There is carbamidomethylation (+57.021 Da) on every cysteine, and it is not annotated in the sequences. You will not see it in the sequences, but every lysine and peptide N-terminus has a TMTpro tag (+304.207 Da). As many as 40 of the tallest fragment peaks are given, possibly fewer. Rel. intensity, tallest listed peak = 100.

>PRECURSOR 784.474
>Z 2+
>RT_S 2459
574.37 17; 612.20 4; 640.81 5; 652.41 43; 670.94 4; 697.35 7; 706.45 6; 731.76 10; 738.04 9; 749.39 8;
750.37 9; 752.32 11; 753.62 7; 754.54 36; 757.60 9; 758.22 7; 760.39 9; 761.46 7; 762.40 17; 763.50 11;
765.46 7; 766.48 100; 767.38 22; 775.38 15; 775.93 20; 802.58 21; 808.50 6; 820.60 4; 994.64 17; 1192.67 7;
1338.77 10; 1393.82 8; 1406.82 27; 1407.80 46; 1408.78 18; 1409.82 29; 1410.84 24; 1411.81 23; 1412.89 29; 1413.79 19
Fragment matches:
  574.37 y5
  640.81 b7^2
  697.35 b8^2
  760.39 y7
  775.38 precursor-18^2
  808.50 b2
  994.64 b4
  1192.67 y8
  1393.82 b8
First choice: AKGEANTLR (prob. 90%)
Modifications: only the fixed ones
Calculated monoisotopic mass: 1566.9339 Da
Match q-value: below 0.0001

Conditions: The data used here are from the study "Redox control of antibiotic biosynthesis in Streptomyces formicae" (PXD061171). Sample organism: Streptomyces formicae. The sample: material: whole-cell biomass; medium: SFM agar; time: 5 days growth. Peptides were produced with trypsin as the protease. Precursors were fragmented using CID; instrument: Orbitrap Eclipse. Fragments were measured at unit resolution, so match them within 0.5 m/z.